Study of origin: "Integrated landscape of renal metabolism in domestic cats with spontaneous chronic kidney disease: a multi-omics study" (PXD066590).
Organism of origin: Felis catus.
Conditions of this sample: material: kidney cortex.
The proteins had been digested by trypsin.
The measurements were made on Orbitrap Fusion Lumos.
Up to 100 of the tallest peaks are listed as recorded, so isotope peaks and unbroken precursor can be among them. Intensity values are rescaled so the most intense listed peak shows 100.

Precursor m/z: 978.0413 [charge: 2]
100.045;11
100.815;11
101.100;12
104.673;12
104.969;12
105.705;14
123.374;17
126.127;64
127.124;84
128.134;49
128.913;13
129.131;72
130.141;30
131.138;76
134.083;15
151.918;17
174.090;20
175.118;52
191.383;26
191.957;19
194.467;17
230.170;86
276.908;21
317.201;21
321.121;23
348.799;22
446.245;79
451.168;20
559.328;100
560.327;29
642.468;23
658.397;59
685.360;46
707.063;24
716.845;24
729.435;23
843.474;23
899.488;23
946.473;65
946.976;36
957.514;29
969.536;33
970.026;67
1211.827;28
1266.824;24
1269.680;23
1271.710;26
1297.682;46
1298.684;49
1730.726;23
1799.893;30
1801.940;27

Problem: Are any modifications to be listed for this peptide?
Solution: Yes, specifically a TMT 6/10/11-plex tag on the N-terminus.

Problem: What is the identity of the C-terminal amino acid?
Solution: That is arginine (R).

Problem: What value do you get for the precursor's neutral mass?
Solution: Applying (m/z − 1.00728) × 2 yields 1954.068 Da.

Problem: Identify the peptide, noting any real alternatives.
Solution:
#1 [+229.1629]-SELVANNVTLPVGEQR: 0.99

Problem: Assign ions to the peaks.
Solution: [(559.328, "b3"), (230.170, "cleaved tag"), (127.124, "reporter ion"), (446.245, "b2"), (131.138, "reporter ion"), (129.131, "reporter ion"), (126.127, "reporter ion"), (658.397, "b4"), (175.118, "y1"), (128.134, "reporter ion"), (1298.684, "y12 13C"), (1297.682, "y12"), (685.360, "y6"), (969.536, "p-NH3++"), (130.141, "reporter ion"), (957.514, "b7"), (560.327, "b3 13C"), (843.474, "b6"), (899.488, "y8"), (729.435, "b5"), (317.201, "b1")]